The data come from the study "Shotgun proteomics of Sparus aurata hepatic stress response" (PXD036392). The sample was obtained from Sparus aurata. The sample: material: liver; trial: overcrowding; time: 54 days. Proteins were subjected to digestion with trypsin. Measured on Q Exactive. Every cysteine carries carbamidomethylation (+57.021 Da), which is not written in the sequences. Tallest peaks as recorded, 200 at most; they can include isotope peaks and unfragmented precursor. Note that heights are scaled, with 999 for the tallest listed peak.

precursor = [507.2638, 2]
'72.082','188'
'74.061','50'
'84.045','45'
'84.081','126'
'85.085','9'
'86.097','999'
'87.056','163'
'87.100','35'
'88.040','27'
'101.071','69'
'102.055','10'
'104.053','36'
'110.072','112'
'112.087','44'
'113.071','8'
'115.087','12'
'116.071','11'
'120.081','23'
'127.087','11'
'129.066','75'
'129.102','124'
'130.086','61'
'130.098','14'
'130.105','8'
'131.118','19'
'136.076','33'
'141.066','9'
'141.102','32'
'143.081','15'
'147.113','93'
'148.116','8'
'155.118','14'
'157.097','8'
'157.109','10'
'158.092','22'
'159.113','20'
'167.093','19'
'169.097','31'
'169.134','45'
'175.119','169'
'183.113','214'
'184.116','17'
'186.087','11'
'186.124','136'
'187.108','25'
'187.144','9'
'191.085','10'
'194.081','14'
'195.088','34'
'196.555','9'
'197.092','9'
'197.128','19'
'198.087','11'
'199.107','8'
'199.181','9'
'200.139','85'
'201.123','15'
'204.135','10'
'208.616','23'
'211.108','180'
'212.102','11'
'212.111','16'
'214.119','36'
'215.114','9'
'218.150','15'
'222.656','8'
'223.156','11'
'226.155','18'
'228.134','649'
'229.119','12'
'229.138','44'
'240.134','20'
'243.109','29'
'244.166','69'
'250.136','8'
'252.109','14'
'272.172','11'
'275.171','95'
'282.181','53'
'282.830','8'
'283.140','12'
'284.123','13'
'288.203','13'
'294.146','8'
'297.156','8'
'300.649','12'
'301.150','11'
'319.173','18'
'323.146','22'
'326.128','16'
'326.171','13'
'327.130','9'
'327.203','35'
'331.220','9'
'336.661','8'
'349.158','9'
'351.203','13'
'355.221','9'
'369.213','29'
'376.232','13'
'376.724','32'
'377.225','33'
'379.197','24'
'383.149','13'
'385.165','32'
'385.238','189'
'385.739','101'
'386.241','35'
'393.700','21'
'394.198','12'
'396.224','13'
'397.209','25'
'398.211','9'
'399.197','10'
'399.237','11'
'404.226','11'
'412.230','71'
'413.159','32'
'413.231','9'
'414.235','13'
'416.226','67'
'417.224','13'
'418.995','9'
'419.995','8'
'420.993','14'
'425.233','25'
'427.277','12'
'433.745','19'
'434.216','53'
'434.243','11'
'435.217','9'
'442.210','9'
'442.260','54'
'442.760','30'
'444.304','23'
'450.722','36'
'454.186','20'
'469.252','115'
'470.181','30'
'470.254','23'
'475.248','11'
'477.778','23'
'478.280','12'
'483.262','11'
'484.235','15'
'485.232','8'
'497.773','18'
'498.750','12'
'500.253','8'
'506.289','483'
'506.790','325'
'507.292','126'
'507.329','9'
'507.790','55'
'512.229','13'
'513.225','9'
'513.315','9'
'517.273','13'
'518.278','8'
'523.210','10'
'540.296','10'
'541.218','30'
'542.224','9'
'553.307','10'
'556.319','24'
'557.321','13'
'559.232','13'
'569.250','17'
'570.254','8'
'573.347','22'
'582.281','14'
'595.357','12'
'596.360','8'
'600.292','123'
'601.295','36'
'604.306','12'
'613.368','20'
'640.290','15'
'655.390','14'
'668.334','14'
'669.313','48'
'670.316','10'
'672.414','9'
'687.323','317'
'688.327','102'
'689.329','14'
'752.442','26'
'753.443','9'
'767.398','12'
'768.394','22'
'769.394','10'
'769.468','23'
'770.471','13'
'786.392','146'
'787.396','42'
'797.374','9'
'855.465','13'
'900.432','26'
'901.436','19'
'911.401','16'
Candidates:
1. LNVSMGHGAK: near certain
Modifications: none | Molecular formula: C42H72N14O13S | Explained intensity: 56% | Protein: Cytosolic non-specific dipeptidase (CNDP2, A0A671W6L7) | Protein positions: 374-383
Fragment annotation:
72.082: V immonium
84.081: K-NH3 immonium
85.085: K-NH3 immonium M+1
86.097: L/I immonium
87.056: N immonium
87.100: L/I immonium M+1
101.071: GA-CO internal
104.053: M immonium
110.072: H immonium
129.066: GA internal
129.102: y1-H2O
130.086: y1-NH3
130.105: y1-H2O M+1
147.113: y1
148.116: y1 M+1
159.113: VS-CO internal
167.093: GH-CO internal
169.097: VS-H2O internal
186.124: NV-CO internal
187.108: VS internal
195.088: GH internal
200.139: a2
201.123: y2-NH3
211.108: b2-NH3
212.111: b2-NH3 M+1
214.119: NV internal
218.150: y2
228.134: b2
229.138: b2 M+1
252.109: GHG internal
275.171: y3
283.140: NVS-H2O internal
300.649: y6 2+
301.150: NVS internal
323.146: GHGA internal
326.128: MGH internal
327.203: b3
383.149: MGHG internal
386.241: a4
393.700: y8 2+
394.198: y8 2+ M+1
396.224: b4-H2O
397.209: b4-NH3
398.211: b4-NH3 M+1
412.230: y4
413.159: SMGH internal
413.231: y4 M+1
414.235: b4
442.210: y9-NH3 2+
450.722: y9 2+
469.252: y5
470.254: y5 M+1
498.750: prec-NH3 2+
600.292: y6
601.295: y6 M+1
669.313: y7-H2O
670.316: y7-H2O M+1
687.323: y7
688.327: y7 M+1
689.329: y7 M+2
786.392: y8
787.396: y8 M+1
900.432: y9
901.436: y9 M+1